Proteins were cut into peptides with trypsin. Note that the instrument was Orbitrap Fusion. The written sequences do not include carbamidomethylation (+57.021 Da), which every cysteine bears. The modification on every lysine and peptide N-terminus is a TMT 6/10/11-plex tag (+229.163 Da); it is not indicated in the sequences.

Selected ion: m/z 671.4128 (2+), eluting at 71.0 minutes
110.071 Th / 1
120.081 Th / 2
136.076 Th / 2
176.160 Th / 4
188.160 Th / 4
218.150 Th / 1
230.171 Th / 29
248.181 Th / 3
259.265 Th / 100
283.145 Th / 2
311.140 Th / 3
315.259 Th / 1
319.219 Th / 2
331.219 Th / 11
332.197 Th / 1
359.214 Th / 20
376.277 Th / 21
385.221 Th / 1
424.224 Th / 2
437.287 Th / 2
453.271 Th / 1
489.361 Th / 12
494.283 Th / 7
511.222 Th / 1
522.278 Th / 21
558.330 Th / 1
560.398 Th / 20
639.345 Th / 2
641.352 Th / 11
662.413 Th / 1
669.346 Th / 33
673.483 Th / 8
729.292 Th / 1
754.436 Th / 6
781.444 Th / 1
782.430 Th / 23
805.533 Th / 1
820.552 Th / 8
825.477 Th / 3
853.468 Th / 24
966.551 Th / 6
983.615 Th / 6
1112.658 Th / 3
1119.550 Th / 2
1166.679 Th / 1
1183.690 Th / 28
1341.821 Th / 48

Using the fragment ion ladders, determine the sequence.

Converting the precursor at m/z 671.4128 (2+) to neutral mass gives 1340.811 Da.

y series (read from the C-terminus; start 19.018, water plus a proton):
y1 376.277: +357.259 = K(+229.16)
y2 489.361: +113.084 = L/I
y3 560.398: +71.037 = A
y4 673.483: +113.085 = L/I
y5 820.552: +147.069 = F
y6 983.615: +163.063 = Y
Last y -> MH+ (whole peptide): 358.20 = E with the terminal +229.16

b series, read from the N-terminus, beginning at a proton (1.007):
b1 359.214: +358.207 = E with the terminal +229.16
b2 522.278: +163.064 = Y
b3 669.346: +147.068 = F
b4 782.430: +113.084 = L/I
b5 853.468: +71.038 = A
b6 966.551: +113.083 = L/I
Remaining mass between the last b ion and MH+ - H2O: 357.26 = K(+229.16)

The matched peptide is EYFIAIK, calculated mass 1340.811 Da. Caveat: nothing in these steps tells L from I.

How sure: confident
What each peak is: [(376.277, "y1 +K"), (489.361, "y2 +I"), (560.398, "y3 +A"), (673.483, "y4 +I"), (820.552, "y5 +F"), (983.615, "y6 +Y"), (359.214, "b1 +E"), (522.278, "b2 +Y"), (669.346, "b3 +F"), (782.430, "b4 +I"), (853.468, "b5 +A"), (966.551, "b6 +I"), (331.219, "a1"), (494.283, "a2"), (641.352, "a3"), (754.436, "a4"), (825.477, "a5"), (662.413, "parent-H2O++"), (1341.821, "parent"), (283.145, "internal-YF-CO"), (311.140, "internal-YF"), (332.197, "internal-FIA"), (424.224, "internal-YFI"), (120.081, "immonium F"), (136.076, "immonium Y"), (230.171, "whole tag")]